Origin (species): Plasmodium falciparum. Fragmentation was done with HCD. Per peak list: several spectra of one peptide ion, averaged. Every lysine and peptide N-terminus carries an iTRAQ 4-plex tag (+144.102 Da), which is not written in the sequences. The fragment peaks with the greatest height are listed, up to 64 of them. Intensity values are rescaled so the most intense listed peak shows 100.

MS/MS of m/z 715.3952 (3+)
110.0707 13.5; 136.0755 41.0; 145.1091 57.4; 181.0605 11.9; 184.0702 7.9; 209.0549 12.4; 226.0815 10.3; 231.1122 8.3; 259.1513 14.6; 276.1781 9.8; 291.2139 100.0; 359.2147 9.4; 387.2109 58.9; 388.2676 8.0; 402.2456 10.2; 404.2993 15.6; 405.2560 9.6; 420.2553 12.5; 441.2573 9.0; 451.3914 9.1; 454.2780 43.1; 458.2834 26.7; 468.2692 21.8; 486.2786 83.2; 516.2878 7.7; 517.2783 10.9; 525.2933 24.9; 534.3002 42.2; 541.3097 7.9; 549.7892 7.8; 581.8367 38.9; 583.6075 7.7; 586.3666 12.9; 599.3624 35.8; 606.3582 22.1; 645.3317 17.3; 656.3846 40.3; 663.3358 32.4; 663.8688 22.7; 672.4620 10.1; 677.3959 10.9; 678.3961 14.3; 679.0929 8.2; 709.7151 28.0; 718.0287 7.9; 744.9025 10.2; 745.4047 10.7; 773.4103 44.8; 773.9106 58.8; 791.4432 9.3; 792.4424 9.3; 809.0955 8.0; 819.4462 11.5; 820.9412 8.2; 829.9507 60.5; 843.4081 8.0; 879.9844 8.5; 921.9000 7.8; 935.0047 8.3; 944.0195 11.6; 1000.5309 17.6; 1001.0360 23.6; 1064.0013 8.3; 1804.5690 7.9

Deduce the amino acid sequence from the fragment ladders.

Precursor m/z 715.3952, charge 3+, neutral mass 2143.164 Da.

y ladder as read from the C-terminus, with water plus a proton (19.018) as the base:
y1 291.2139: +272.1961 = K(+144.10)
y2 420.2553: +129.0414 = E
y3 534.3002: +114.0449 = N
y4 663.3358: +129.0356 = E
MH+ - last y ion: 1480.84 = a gap (residues unknown)

b series, read from the N-terminus, starting from a proton (1.007):
b1 259.1513: +258.1440 = N with the terminal +144.10
b2 387.2109: +128.0596 = Q
b3 486.2786: +99.0677 = V
b4 599.3624: +113.0838 = L/I
b5 656.3846: +57.0222 = G
b6 819.4462: +163.0616 = Y

Joining the ladders at b 819.4462 and y 663.3358: 662.40 = a gap (residues unknown)

So far the sequence reads NQVLGY<662.40>ENEK, with masses in place of the unread parts. L = Leu or Ile.

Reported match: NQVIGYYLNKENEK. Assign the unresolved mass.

YLNK(itraq4) weighs 662.387, for the gap of 662.40.
Whole peptide: calculated 2143.164 Da, measured 2143.164.

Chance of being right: 0.99
Peak labels: 291.2139 [y1], 420.2553 [y2], 534.3002 [y3], 663.3358 [y4], 468.2692 [y5^2], 525.2933 [y6^2], 581.8367 [y7^2], 744.9025 [y9^2], 773.4103 [y10^2], 829.9507 [y11^2], 259.1513 [b1], 387.2109 [b2], 486.2786 [b3], 599.3624 [b4], 656.3846 [b5], 819.4462 [b6], 402.2456 [y2-H2O], 516.2878 [y3-H2O], 517.2783 [y3-NH3], 645.3317 [y4-H2O], 820.9412 [y11-H2O^2], 935.0047 [y13-NH3^2], 359.2147 [a2], 458.2834 [a3], 791.4432 [a6], 709.7151 [precursor-NH3^3], 136.0755 [immonium Y], 145.1091 [intact tag], 745.4047 [y9^2 iso1], 773.9106 [y10^2 iso1], 792.4424 [a6 iso1]